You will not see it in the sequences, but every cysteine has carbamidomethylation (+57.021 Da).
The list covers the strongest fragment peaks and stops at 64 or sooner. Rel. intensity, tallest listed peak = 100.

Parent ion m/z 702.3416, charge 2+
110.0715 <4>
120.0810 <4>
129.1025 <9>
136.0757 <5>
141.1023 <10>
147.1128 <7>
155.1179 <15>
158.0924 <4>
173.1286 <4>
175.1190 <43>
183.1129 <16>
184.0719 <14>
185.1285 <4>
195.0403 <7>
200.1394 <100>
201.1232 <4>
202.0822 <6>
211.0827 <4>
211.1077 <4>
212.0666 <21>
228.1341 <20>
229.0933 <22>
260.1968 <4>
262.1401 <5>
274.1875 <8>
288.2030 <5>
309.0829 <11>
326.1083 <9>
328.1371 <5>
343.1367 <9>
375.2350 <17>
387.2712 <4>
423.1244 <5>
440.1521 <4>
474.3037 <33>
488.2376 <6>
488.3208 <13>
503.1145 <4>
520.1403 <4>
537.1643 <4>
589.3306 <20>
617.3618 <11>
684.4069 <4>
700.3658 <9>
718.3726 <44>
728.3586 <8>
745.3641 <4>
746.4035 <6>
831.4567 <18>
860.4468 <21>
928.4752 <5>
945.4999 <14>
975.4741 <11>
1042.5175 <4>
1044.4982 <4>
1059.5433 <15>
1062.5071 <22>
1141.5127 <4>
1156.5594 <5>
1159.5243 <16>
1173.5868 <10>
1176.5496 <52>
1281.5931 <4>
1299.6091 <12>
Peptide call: NINSDNEEISLR [99%]
Modified residues: none; Explained intensity: 50%; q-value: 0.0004; Precursor neutral mass: 1402.669 Da; Stretches of unproven order: N1-I2
Annotation: [(175.1190, "y1 +R"), (288.2030, "y2 +L"), (375.2350, "y3 +S"), (488.3208, "y4 +I"), (617.3618, "y5 +E"), (746.4035, "y6 +E"), (860.4468, "y7 +N"), (975.4741, "y8 +D"), (488.2376, "y8^2+"), (1062.5071, "y9 +S"), (1176.5496, "y10 +N"), (228.1341, "b2 +NI"), (158.0924, "y1-NH3"), (1044.4982, "y9-H2O"), (1159.5243, "y10-NH3"), (211.1077, "b2-NH3"), (200.1394, "a2"), (173.1286, "IS-CO internal"), (183.1129, "IS-H2O internal"), (184.0719, "NS-H2O internal"), (201.1232, "IS internal"), (202.0822, "NS internal")]

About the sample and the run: The study's record names Spodoptera frugiperda and Trichoplusia ni. Proteolytic enzyme: trypsin. Note that fragments of known charge are reported as if singly charged.